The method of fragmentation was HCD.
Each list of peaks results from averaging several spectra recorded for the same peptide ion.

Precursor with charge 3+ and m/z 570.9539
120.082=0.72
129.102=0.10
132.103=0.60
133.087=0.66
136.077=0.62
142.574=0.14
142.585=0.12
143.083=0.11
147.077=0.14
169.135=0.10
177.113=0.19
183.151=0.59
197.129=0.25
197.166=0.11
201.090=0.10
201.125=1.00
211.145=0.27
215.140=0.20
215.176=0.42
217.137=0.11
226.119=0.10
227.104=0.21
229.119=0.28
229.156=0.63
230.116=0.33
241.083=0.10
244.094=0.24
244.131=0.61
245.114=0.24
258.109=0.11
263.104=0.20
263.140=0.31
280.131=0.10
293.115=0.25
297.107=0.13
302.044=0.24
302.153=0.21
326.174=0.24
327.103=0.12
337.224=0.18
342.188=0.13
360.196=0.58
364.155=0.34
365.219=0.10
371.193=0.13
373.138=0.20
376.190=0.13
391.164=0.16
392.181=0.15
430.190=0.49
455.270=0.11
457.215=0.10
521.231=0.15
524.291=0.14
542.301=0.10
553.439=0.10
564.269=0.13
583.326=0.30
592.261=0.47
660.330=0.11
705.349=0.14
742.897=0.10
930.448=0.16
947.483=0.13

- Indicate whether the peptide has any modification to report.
  None to report.

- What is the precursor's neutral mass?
  Mass (neutral) 1709.840 Da, computed as (m/z − 1.00728) × 3.

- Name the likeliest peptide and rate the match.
  - DLYEAILELFDQEL: very high, 99%

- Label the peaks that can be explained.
  120.082 [imm. F]; 132.103 [y(1)]; 136.077 [imm. Y]; 201.125 [a(2)]; 229.119 [b(2)]; 364.155 [internal YEA]; 371.193 [y(3)-H2O]; 373.138 [internal DQE]; 376.190 [internal LFD]; 391.164 [internal FDQ]; 392.181 [b(3)]; 521.231 [b(4)]; 564.269 [a(5)]; 592.261 [b(5)]; 705.349 [b(6)]; 947.483 [b(8)]

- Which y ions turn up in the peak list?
  y1.

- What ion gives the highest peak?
  At m/z 201.125: a(2), corresponding to the first 2 residues (DL), charge 1+, minus CO.

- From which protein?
  Arginine repressor (argR, P0A6D0), residues 143 to 156.